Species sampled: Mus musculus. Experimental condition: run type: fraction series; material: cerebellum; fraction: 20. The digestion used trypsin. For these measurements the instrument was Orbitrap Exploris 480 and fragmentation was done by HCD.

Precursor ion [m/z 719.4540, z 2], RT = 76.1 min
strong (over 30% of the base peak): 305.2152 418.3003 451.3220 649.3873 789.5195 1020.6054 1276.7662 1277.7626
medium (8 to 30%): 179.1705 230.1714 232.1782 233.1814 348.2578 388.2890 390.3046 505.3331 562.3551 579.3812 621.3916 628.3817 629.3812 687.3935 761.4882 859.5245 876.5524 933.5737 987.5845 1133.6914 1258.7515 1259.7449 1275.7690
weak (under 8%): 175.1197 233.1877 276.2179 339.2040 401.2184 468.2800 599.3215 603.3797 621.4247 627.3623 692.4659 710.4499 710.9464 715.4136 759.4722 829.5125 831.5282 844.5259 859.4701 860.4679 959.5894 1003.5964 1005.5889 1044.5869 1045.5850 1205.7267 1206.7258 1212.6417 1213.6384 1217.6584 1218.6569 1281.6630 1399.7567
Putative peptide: (+304.21)-ISGSPLQK(+304.21) (prob. 0.99)
Chemical formula: C52[13C]14H114N12[15N]4O18
Theoretical neutral mass: 1436.8848 Da
Precursor mass error: +6.0 ppm
Matched intensity: 51%
Bond coverage: 7 of 7
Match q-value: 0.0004
Source protein: U3 small nucleolar ribonucleoprotein protein MPP10 (Mphosph10, Q810V0)
Neutral mass: 1436.893 Da
Stretches of unproven order: none
Matched peaks:
- y4, 789.5195
- y1, 451.3220
- b1, 418.3003
- b4, 649.3873
- cleaved tag, 305.2152
- y7, 1020.6054
- y2, 579.3812
- b6, 859.5245
- a1, 390.3046
- b3, 562.3551
- b7, 987.5845
- a4, 621.3916
- b2, 505.3331
- y5, 876.5524
- y6, 933.5737
- a6, 831.5282
- PLQ internal, 339.2040
- precursor-NH3²⁺, 710.9464
- y3, 692.4659
- a7, 959.5894
- precursor-H2O²⁺, 710.4499